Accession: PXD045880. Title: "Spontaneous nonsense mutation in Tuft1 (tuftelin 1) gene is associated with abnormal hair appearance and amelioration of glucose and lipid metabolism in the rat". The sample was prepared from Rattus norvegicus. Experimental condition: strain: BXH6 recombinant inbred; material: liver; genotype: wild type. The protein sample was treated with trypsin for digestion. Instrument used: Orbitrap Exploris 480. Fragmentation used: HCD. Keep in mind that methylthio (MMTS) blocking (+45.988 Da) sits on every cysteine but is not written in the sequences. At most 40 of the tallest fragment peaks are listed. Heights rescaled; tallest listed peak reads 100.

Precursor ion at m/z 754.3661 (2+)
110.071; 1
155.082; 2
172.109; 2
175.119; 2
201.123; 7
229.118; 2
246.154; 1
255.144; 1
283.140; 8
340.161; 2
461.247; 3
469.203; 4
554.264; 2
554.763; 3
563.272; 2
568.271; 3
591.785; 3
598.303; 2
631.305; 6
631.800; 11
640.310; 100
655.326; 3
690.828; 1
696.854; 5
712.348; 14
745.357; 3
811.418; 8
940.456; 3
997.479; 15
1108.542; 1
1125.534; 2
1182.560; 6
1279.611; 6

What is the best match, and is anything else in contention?
DLPGQGEVGGHSQAR
Reliability: 0.99

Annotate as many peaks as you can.
m/z 110.071: Imm-H
m/z 155.082: int. PG
m/z 175.119: y1
m/z 201.123: a2
m/z 229.118: b2
m/z 246.154: y2
m/z 283.140: int. PGQ
m/z 340.161: int. PGQG
m/z 461.247: y4
m/z 469.203: int. PGQGE
m/z 554.264: y11-H2O++
m/z 554.763: y11-NH3++
m/z 563.272: y11++
m/z 568.271: b6
m/z 591.785: y12++
m/z 598.303: y5
m/z 631.305: y13-H2O++
m/z 640.310: y13++
m/z 655.326: y6
m/z 696.854: y14++
m/z 712.348: y7
m/z 745.357: p-H2O++
m/z 811.418: y8
m/z 940.456: y9
m/z 997.479: y10
m/z 1125.534: y11
m/z 1182.560: y12
m/z 1279.611: y13